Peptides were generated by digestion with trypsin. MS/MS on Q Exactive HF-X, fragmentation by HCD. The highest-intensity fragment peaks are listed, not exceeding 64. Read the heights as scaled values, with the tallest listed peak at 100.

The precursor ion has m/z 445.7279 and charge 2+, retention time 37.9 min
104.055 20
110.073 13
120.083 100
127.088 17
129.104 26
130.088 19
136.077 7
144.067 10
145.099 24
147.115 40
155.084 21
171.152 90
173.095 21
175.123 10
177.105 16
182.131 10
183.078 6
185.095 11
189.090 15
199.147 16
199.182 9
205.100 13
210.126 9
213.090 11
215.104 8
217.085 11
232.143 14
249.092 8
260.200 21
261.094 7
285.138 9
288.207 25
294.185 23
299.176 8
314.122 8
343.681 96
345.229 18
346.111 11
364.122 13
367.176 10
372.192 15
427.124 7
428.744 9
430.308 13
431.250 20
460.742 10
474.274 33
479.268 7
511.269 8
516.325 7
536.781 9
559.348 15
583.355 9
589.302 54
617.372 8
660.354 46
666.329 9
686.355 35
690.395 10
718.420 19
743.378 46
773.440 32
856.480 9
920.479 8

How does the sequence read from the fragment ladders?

The neutral mass of the precursor (m/z 445.7279, 2+) is 889.441 Da.

y ions, from the C-terminus, starting at water plus a proton (19.018):
y1 175.123: +156.105 = R
y2 232.143: +57.020 = G
y3 345.229: +113.086 = L/I
y4 474.274: +129.045 = E
y5 589.302: +115.028 = D
y6 686.355: +97.053 = P
y7 743.378: +57.023 = G
How far from the last y ion to MH+? 147.07 = F

With a calculated mass of 889.429 Da, FGPDEIGR is the matched peptide. Note that the steps do not separate L from I.

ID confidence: firm, 99%
Matched peaks: 175.123: y1 | 232.143: y2 | 345.229: y3 | 474.274: y4 | 589.302: y5 | 686.355: y6 | 343.681: y6^2 | 743.378: y7 | 372.192: y7^2 | 205.100: b2 | 177.105: a2 | 120.083: immonium F